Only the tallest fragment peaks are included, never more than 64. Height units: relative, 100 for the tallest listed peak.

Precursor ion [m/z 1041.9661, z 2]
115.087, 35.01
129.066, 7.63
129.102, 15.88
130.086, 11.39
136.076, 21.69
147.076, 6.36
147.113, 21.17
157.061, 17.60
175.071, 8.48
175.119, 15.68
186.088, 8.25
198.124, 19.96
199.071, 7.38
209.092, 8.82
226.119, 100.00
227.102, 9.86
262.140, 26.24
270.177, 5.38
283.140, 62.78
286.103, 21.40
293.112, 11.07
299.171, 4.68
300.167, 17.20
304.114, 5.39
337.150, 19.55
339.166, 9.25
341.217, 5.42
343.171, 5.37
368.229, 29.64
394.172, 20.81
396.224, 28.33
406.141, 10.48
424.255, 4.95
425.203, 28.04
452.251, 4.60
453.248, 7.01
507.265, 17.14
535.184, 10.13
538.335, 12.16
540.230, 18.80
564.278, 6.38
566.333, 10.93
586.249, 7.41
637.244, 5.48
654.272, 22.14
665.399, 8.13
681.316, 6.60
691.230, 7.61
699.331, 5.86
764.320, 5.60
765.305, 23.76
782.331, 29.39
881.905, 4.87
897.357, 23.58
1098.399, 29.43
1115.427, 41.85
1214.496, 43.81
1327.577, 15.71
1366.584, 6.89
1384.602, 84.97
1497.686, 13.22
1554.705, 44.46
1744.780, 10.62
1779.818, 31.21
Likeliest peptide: SSEPQGLGLVW[+31.9898]DQNDYDK
P(correct): 90%
Molecular formula: C89H131N23O35 | Intensity explained: 77% | Bond coverage: 15 of 17 | Precursor neutral mass: 2081.918 Da | Stretches of unproven order: P4-Q5
Ions assigned: int PQ 226.119 | y11 1384.602 | int PQG 283.140 | y13 1554.705 | y9 1214.496 | y8 1115.427 | y15 1779.818 | y8-17 1098.399 | y6 782.331 | int PQGL 396.224 | y3 425.203 | y2 262.140 | y6-17 765.305 | y7 897.357 | y5 654.272 | Y immonium 136.076 | b3-18 286.103 | y1 147.113 | int PQ-28 198.124 | y4 540.230 | b2-18 157.061 | y1-18 129.102 | y10 1327.577 | y12 1497.686 | y1-17 130.086 | int PQGLGL 566.333 | int EP 227.102 | int EP-18 209.092 | b2 175.071 | int QG 186.088 | b6 586.249 | int PQGLG 453.248 | y11-18 1366.584 | b7-18 681.316 | a2 147.076 | b7 699.331 | y6-18 764.320 | y5-17 637.244 | int GLGL 341.217 | b3 304.114 | y15-17^2 881.905 | int QGL 299.171

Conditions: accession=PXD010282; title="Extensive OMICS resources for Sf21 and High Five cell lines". The study covers Spodoptera frugiperda and Trichoplusia ni. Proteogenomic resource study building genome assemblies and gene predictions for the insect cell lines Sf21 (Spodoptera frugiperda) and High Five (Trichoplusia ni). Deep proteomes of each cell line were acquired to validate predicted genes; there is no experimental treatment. Sample conditions: strain: Sf21; material: cells; extract: tryptic peptides, high pH reversed-phase prefractionated; method: MaxQuant Andromeda peak list, HCD FTMS. The proteins had been digested by trypsin. Charge deconvolution was applied to those fragments whose charge was readable.